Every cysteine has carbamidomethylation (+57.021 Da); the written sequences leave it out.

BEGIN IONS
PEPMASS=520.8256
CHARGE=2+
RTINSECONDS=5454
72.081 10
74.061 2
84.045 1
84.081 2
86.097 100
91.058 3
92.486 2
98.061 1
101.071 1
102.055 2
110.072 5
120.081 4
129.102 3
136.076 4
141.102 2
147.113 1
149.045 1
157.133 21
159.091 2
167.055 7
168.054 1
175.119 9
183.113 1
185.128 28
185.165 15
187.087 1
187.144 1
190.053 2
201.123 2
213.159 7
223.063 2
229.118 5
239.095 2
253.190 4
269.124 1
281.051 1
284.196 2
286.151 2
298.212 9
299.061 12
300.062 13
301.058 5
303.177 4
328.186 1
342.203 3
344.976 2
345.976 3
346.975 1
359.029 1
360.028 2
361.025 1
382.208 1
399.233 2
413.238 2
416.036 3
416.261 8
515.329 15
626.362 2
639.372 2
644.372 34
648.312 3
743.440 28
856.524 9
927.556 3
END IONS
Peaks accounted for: 72.081 = immonium V, 84.045 = immonium E-H2O, 86.097 = immonium L/I, 101.071 = immonium Q, 102.055 = immonium E, 157.133 = a2, 175.119 = y1, 185.128 = b2, 185.165 = int. IV-CO, 201.123 = int. VE-CO, 213.159 = int. IV, 229.118 = int. VE, 284.196 = int. AIV, 286.151 = y2-NH3, 298.212 = b3, 303.177 = y2, 328.186 = int. VEV, 342.203 = int. IVE, 399.233 = y3-NH3, 413.238 = int. AIVE, 416.261 = y3, 515.329 = y4, 626.362 = y5-H2O, 644.372 = y5, 743.440 = y6, 856.524 = y7, 927.556 = y8
Proposed peptide: LAIVEVLQR
ID confidence: 99%
Theoretical neutral mass: 1039.6390 Da
Backbone bonds with an ion: 8 of 8
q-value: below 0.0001
Measured neutral mass: 1039.637 Da
Stretches of unproven order: none

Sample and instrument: Species: Dicentrarchus labrax. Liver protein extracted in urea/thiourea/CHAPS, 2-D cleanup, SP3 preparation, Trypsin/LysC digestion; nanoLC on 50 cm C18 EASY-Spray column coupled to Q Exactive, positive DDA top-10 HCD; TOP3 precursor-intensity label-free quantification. The sample: material: liver; time: 85 days of feeding. The protease used was trypsin. Data acquired on Q Exactive.